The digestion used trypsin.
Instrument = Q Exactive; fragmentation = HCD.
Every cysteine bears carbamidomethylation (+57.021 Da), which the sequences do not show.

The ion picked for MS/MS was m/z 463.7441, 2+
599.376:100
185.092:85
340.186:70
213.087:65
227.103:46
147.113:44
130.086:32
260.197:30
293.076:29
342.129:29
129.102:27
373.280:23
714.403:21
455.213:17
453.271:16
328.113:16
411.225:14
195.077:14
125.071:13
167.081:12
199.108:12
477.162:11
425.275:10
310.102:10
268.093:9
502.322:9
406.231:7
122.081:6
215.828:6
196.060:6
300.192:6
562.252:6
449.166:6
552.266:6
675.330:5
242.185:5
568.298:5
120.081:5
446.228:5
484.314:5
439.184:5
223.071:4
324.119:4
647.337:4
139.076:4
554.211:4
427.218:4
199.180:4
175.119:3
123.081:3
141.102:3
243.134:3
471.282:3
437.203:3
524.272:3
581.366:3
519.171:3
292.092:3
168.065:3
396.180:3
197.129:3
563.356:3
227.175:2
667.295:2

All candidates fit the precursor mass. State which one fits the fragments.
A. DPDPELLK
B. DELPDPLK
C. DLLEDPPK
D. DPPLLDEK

Best fit: A
In terms of matched b and y ions, the counts are 12 for A, 5 for B, 2 for C and 4 for D.

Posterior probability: 0.99
Annotated peaks: y5+ = 599.376, a2+ = 185.092, PEL internal = 340.186, b2+ = 213.087, PE internal = 227.103, y1+ = 147.113, y1-NH3+ = 130.086, y2+ = 260.197, DPE internal = 342.129, y1-H2O+ = 129.102, y3+ = 373.280, y6+ = 714.403, DPEL internal = 455.213, PELL internal = 453.271, b3+ = 328.113, b2-H2O+ = 195.077, PE-CO internal = 199.108, b3-H2O+ = 310.102, y4+ = 502.322, y7++ = 406.231, y5++ = 300.192, PDPEL internal = 552.266, y2-H2O+ = 242.185, y4-H2O+ = 484.314, PDPE internal = 439.184, DPE-H2O internal = 324.119, b5+ = 554.211, LL-CO internal = 199.180, EL internal = 243.134, y5-H2O+ = 581.366, LL internal = 227.175, b6+ = 667.295